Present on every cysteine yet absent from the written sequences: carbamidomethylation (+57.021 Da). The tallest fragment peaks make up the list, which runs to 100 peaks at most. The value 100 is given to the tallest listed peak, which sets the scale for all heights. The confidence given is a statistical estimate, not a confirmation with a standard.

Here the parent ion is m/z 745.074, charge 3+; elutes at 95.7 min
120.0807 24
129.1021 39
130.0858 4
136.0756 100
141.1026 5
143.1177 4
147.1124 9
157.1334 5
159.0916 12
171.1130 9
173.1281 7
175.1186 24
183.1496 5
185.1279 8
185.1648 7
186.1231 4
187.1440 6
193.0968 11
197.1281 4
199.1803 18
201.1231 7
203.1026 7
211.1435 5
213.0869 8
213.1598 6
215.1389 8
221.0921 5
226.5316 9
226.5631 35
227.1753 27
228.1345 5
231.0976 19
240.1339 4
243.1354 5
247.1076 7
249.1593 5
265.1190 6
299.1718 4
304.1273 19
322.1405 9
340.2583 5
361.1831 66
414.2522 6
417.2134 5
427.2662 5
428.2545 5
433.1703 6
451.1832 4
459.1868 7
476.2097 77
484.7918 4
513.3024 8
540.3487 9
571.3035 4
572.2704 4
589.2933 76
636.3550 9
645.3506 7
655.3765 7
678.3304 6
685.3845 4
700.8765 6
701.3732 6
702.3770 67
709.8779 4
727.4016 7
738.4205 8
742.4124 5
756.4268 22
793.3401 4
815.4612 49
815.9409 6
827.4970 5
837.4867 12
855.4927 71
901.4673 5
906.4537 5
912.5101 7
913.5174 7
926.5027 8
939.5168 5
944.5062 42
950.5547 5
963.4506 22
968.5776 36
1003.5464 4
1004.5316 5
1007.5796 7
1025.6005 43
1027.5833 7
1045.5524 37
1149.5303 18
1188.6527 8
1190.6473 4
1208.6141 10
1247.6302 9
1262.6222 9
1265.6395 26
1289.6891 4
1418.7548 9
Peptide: LGGAKLDTVIGYTEILLN[+0.9840]GER
ID confidence: very high, 99%
Mods: deamidation on N18
Theoretical neutral mass: 2232.2002 Da
Bonds covered: 18 of 20
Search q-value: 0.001
Taxon: Fervidobacterium pennivorans
Measured neutral mass: 2232.200 Da
Residues whose order the peaks leave open: L1-G2, G19-E20
Labelled peaks: 136.0756 = immonium Y, 476.2097 = y4, 589.2933 = y5, 855.4927 = b9, 702.3770 = y6, 361.1831 = y3, 815.4612 = y7, 1025.6005 = b11, 944.5062 = y8, 1045.5524 = y9, 968.5776 = b10, 227.1753 = int(IL), 1265.6395 = y11, 175.1186 = y1, 756.4268 = b8, 304.1273 = int(GYT-H2O), 231.0976 = int(TE), 199.1803 = int(IL-CO), 837.4867 = b9-H2O, 193.0968 = int(GY-CO), 1208.6141 = y10, 1418.7548 = b14, 540.3487 = b6, 1247.6302 = y11-H2O, 171.1130 = b2, 636.3550 = b13-H2O 2+, 322.1405 = int(GYT), 513.3024 = b11 2+, 1188.6527 = b12, 215.1389 = int(EI-CO), 213.0869 = int(TE-H2O), 926.5027 = y8-H2O, 738.4205 = b8-H2O, 645.3506 = b13 2+, 201.1231 = int(TV), 459.1868 = y4-NH3, 655.3765 = b7, 185.1648 = int(VI-CO), 173.1281 = int(TV-CO), 203.1026 = int(TE-CO), 1007.5796 = b11-H2O, 247.1076 = int(YT-H2O), 213.1598 = int(VI), 701.3732 = b14-NH3 2+, 265.1190 = int(YT), 700.8765 = b14-H2O 2+, 340.2583 = int(ILL), 221.0921 = int(GY), 427.2662 = b5, 827.4970 = a9, 228.1345 = b3, 243.1354 = int(EI), 428.2545 = b9 2+, 1003.5464 = y18 2+, 299.1718 = b4, 451.1832 = int(GYTE), 484.7918 = b10 2+, 572.2704 = y5-NH3, 143.1177 = a2, 709.8779 = b14 2+

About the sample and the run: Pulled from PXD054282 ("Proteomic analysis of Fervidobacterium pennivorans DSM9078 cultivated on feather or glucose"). Taxon: Fervidobacterium pennivorans DSM 9078. Sample conditions: strain: DSM 9078; genome: CP003260. Digest: trypsin. What were the spectra measured on? Orbitrap Exploris 480.